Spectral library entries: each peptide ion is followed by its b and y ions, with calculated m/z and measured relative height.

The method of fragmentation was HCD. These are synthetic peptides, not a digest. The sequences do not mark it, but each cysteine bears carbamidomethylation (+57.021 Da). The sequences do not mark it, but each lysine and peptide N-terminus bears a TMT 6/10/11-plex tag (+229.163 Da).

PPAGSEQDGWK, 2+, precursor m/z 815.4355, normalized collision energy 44
1. 327.223   17% b1
2. 376.276   82% y1
3. 495.313   21% b3
4. 552.334   17% b4
5. 562.355   18% y2
6. 619.377   100% y3
7. 639.366   11% b5
8. 734.403   18% y4
9. 768.409   15% b6
10. 862.462   6% y5
11. 1011.494   20% b8
12. 1068.516   6% b9
13. 1078.537   4% y7
14. 1135.558   6% y8
15. 1303.648   10% y10

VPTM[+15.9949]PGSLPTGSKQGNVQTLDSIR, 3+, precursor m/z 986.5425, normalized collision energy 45
1. 175.119   47% y1
2. 288.203   6% y2
3. 329.239   100% b1
4. 375.235   87% y3
5. 426.291   4% b2
6. 490.262   9% y4
7. 527.339   19% b3
8. 603.346   7% y5
9. 674.374   7% b4
10. 704.394   8% y6
11. 794.454   2% y12++
12. 832.452   7% y7
13. 837.970   1% y13++
14. 866.481   5% y14++
15. 915.481   2% b7
16. 931.521   7% y8
17. 957.032   3% b15++
18. 965.531   13% y16++
19. 1022.073   1% y17++
20. 1028.565   6% b8
21. 1045.564   4% y9
22. 1102.585   14% y10
23. 1142.627   2% y20++
24. 1226.665   4% b10
25. 1230.644   8% y11
26. 1266.668   1% y22++
27. 1283.687   3% b11
28. 1930.056   3% y16

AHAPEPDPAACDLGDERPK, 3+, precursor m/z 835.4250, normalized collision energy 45
1. 219.637   6% b2++
2. 237.168   4% y2++
3. 255.155   6% b3++
4. 301.207   78% b1
5. 315.218   6% y3++
6. 368.203   12% b5++
7. 376.276   75% y1
8. 379.740   22% y4++
9. 438.266   100% b2
10. 473.328   59% y2
11. 474.243   9% b7++
12. 509.303   54% b3
13. 522.306   10% y7++
14. 629.430   8% y3
15. 735.399   12% b5
16. 758.472   43% y4
17. 779.398   13% y12++
18. 873.499   6% y5
19. 930.521   8% y6
20. 947.478   8% b7
21. 1043.605   17% y7
22. 1158.632   6% y8
23. 1318.662   4% y9
24. 1389.699   4% y10
25. 1460.736   5% y11
26. 1557.789   11% y12

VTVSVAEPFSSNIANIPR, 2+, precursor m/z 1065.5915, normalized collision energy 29
1. 175.119   8% y1
2. 272.172   15% y2
3. 329.239   43% b1
4. 430.286   29% b2
5. 529.355   31% b3
6. 570.336   9% y5
7. 616.387   33% b4
8. 715.455   38% b5
9. 786.492   33% b6
10. 915.535   74% b7
11. 971.527   7% y9
12. 1012.588   9% b8
13. 1215.648   100% y11
14. 1246.688   12% b10
15. 1344.691   29% y12
16. 1415.728   54% y13
17. 1514.796   26% y14
18. 1601.828   41% y15
19. 1700.897   16% y16
20. 1801.944   35% y17

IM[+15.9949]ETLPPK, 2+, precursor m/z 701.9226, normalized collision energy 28
1. 343.254   24% b1
2. 376.276   35% y1
3. 473.328   18% y2
4. 490.290   4% b2
5. 570.381   100% y3
6. 619.332   5% b3
7. 683.465   10% y4
8. 720.380   13% b4
9. 784.513   6% y5
10. 833.464   26% b5
11. 913.556   4% y6
12. 930.517   1% b6
13. 1060.591   5% y7

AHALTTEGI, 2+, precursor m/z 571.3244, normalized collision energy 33
1. 132.102   20% y1
2. 189.123   30% y2
3. 301.207   8% b1
4. 311.697   66% b4++
5. 318.166   14% y3
6. 362.221   69% b5++
7. 412.745   34% b6++
8. 419.214   12% y4
9. 438.266   39% b2
10. 477.266   55% b7++
11. 505.777   58% b8++
12. 509.303   86% b3
13. 520.261   7% y5
14. 622.387   100% b4
15. 723.435   49% b5
16. 824.483   15% b6
17. 953.525   12% b7
18. 1010.547   11% b8

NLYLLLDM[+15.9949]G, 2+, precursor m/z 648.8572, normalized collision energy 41
1. 223.075   11% y2
2. 338.102   5% y3
3. 344.213   24% b1
4. 457.297   46% b2
5. 620.361   100% b3
6. 733.445   80% b4
7. 846.529   23% b5
8. 959.613   1% b6
9. 1074.640   3% b7

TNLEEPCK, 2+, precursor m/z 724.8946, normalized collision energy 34
1. 331.218   30% b1
2. 376.276   27% y1
3. 445.261   26% b2
4. 536.306   5% y2
5. 558.345   21% b3
6. 633.359   100% y3
7. 687.387   38% b4
8. 762.402   21% y4
9. 816.430   49% b5
10. 891.444   11% y5
11. 913.483   1% b6
12. 1004.528   6% y6
13. 1118.571   7% y7

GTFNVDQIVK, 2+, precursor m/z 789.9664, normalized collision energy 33
1. 287.192   17% b1
2. 376.276   100% y1
3. 388.239   24% b2
4. 475.344   51% y2
5. 535.308   17% b3
6. 588.428   20% y3
7. 646.874   2% y9++
8. 649.351   36% b4
9. 716.487   73% y4
10. 748.419   23% b5
11. 831.514   33% y5
12. 863.446   86% b6
13. 930.582   12% y6
14. 991.505   32% b7
15. 1044.625   12% y7
16. 1104.589   26% b8
17. 1191.693   8% y8
18. 1203.657   21% b9
19. 1292.741   3% y9

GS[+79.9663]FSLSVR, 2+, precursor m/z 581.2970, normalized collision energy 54
1. 175.119   100% y1
2. 274.187   9% y2
3. 287.192   29% b1
4. 361.219   12% y3
5. 474.303   6% y4
6. 561.336   6% y5
7. 708.404   3% y6